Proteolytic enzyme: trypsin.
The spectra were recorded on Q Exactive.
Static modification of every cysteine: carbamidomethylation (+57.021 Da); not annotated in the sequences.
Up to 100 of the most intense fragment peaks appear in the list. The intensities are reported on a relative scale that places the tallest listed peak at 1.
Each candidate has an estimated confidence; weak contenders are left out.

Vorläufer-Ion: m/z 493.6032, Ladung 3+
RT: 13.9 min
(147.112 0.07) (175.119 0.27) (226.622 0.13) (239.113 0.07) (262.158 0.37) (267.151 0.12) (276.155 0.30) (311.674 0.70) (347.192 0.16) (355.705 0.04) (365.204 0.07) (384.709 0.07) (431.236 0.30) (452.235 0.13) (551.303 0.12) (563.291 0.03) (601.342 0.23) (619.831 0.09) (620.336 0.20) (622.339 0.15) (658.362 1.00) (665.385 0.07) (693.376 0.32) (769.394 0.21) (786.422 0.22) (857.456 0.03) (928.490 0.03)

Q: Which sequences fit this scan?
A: RAHSVAAQGGINAAR
How sure: 99%

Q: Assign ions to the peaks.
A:
175.12 → y1
226.62 → b4²⁺
267.15 → b5-H2O²⁺
276.16 → b5²⁺
311.67 → b6²⁺
347.19 → b7²⁺
365.20 → b3
431.24 → y4
452.24 → b4
551.30 → b5
601.34 → y6
622.34 → b6
658.36 → y7
665.39 → a7
693.38 → b7
769.39 → y8-NH3
786.42 → y8
857.46 → y9
928.49 → y10

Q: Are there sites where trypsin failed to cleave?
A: missed=1; after R1.

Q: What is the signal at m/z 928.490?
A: m/z 928.490 corresponds to y10, i.e. the last 10 residues (AAQGGINAAR), charge 1+.